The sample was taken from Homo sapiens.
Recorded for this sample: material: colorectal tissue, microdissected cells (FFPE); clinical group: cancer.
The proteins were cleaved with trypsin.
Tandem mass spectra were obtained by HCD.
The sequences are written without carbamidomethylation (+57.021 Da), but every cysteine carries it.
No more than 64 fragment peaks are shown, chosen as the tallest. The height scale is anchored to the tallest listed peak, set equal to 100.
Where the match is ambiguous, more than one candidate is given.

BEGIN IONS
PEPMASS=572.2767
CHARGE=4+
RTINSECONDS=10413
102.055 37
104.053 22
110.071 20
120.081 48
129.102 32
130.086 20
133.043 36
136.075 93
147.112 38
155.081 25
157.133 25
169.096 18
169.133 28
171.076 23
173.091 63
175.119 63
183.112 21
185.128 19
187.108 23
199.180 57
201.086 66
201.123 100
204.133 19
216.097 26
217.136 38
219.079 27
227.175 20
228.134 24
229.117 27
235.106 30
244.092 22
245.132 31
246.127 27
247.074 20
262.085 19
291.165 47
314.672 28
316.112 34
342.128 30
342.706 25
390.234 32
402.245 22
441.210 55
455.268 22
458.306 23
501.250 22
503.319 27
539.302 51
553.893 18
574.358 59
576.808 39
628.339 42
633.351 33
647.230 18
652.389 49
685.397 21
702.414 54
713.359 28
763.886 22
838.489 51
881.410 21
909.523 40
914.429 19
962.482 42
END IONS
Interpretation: AEDMAELTCLNEASVLHNLR, probability 99%
Molecular formula: C94H156N28O34S2
Calculated mass: 2285.0780 Da
Intensity explained: 33%
Bonds covered: 13 of 19
Measured neutral mass: 2285.078 Da
Fragment matches: 102.06 immonium E; 104.05 immonium M; 110.07 immonium H; 133.04 immonium C(cam); 173.09 a2; 175.12 y1; 201.09 b2; 316.11 b3; 402.25 y3; 455.27 y8^2+; 539.30 y4; 576.81 y10^2+; 633.35 y11^2+; 647.23 b6; 652.39 y5; 713.36 y12^2+; 763.89 y13^2+; 838.49 y7; 909.52 y8